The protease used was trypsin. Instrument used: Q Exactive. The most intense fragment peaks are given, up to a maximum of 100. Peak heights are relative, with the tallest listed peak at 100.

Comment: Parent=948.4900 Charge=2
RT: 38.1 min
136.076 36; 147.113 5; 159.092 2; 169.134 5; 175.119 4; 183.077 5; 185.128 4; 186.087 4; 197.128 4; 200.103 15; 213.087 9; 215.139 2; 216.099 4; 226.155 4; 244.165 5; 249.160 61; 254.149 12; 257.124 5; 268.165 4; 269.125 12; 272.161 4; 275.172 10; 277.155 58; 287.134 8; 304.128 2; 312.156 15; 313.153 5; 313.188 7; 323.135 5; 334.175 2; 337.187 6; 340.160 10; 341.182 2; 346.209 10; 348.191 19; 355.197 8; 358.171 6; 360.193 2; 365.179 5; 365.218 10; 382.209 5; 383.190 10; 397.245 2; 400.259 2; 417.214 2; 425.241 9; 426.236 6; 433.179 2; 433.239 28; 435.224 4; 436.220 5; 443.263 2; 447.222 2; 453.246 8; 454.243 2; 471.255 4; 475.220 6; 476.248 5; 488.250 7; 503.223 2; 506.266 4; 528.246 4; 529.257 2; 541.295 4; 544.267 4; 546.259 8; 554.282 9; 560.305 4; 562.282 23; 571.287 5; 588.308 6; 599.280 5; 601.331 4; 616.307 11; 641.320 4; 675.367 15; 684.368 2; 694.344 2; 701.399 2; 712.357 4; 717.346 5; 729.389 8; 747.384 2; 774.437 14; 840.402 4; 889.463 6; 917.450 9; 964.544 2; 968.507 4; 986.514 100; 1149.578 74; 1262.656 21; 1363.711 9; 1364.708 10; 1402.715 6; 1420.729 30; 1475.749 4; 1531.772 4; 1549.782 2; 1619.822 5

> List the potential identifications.
  YLAQGTIYPDVIESAGAK 99%

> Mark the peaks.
{"136.076": "Y immonium", "147.113": "y1", "185.128": "int. LA", "186.087": "int. QG", "197.128": "int. TI-18", "200.103": "int. AQ", "213.087": "int. PD", "215.139": "int. TI", "216.099": "int. SAG", "249.160": "a2", "254.149": "int. GTI-18", "257.124": "int. AQG", "269.125": "int. QGT-18", "272.161": "int. GTI", "275.172": "y3", "277.155": "b2", "287.134": "int. QGT", "312.156": "int. PDV", "313.188": "int. LAQ", "346.209": "y4", "348.191": "b3", "358.171": "int. AQGT", "425.241": "int. PDVI", "433.239": "y5", "435.224": "int. GTIY", "475.220": "int. YPDV", "476.248": "b4", "544.267": "y6-18", "554.282": "int. PDVIE", "562.282": "y6", "616.307": "b6-18", "675.367": "y7", "729.389": "b7-18", "774.437": "y8", "889.463": "y9", "968.507": "y10-18", "986.514": "y10", "1149.578": "y11", "1262.656": "y12", "1363.711": "y13", "1364.708": "y13 M+1", "1402.715": "y14-18", "1420.729": "y14", "1531.772": "y15-17", "1619.822": "y16"}